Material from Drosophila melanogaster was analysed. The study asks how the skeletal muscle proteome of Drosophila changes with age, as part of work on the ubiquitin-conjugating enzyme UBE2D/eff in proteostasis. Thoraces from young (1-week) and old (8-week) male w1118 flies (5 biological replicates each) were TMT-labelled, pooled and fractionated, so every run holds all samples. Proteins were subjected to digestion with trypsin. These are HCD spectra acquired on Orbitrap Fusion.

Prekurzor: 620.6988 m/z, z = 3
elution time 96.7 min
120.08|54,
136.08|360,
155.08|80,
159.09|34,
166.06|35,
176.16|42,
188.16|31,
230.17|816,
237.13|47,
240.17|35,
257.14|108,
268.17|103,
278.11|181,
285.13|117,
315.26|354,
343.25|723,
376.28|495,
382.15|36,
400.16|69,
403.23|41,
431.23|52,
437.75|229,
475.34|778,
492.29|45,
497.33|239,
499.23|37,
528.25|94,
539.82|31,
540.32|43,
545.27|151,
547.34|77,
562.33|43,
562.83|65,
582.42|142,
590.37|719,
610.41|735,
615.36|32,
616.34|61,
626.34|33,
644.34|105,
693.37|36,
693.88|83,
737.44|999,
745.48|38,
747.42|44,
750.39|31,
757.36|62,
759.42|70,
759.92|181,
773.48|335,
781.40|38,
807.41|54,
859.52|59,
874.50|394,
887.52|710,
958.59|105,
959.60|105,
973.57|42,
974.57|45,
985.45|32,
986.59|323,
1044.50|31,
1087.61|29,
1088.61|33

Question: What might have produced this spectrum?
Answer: [+229.1629]-IPGIYNVHFDVK[+229.1629]
Certainty: 0.99
Could also be: none

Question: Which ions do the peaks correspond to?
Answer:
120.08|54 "imm F",
136.08|360 "imm Y",
155.08|80 "int. PG",
159.09|34 "none",
166.06|35 "none",
176.16|42 "none",
188.16|31 "none",
230.17|816 "whole tag",
237.13|47 "int. VH",
240.17|35 "none",
257.14|108 "int. HF-CO",
268.17|103 "int. PGI",
278.11|181 "int. YN",
285.13|117 "int. HF",
315.26|354 "a1",
343.25|723 "b1",
376.28|495 "y1",
382.15|36 "none",
400.16|69 "int. HFD",
403.23|41 "none",
431.23|52 "int. PGIY",
437.75|229 "y5^2+",
475.34|778 "y2",
492.29|45 "none",
497.33|239 "b3",
499.23|37 "int. VHFD",
528.25|94 "none",
539.82|31 "none",
540.32|43 "none",
545.27|151 "int. PGIYN",
547.34|77 "none",
562.33|43 "b8^2+",
562.83|65 "none",
582.42|142 "a4",
590.37|719 "y3",
610.41|735 "b4",
615.36|32 "none",
616.34|61 "none",
626.34|33 "none",
644.34|105 "int. PGIYNV",
693.37|36 "b10^2+",
693.88|83 "none",
737.44|999 "y4",
745.48|38 "a5",
747.42|44 "none",
750.39|31 "none",
757.36|62 "none",
759.42|70 "y11^2+",
759.92|181 "none",
773.48|335 "b5",
781.40|38 "none",
807.41|54 "none",
859.52|59 "a6",
874.50|394 "y5",
887.52|710 "b6",
958.59|105 "a7",
959.60|105 "a7 isotope",
973.57|42 "y6",
974.57|45 "y6 isotope",
985.45|32 "none",
986.59|323 "b7",
1044.50|31 "none",
1087.61|29 "y7",
1088.61|33 "y7 isotope"

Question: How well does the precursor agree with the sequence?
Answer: Referenced to the computed m/z of 620.6976, the error is +1.9 ppm.

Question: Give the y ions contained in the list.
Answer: y1, y2, y3, y4, y5, y6, y7 and y11.

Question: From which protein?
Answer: AT13539p (BcDNA:AT13539, Q9VPP7), residues 47 to 58.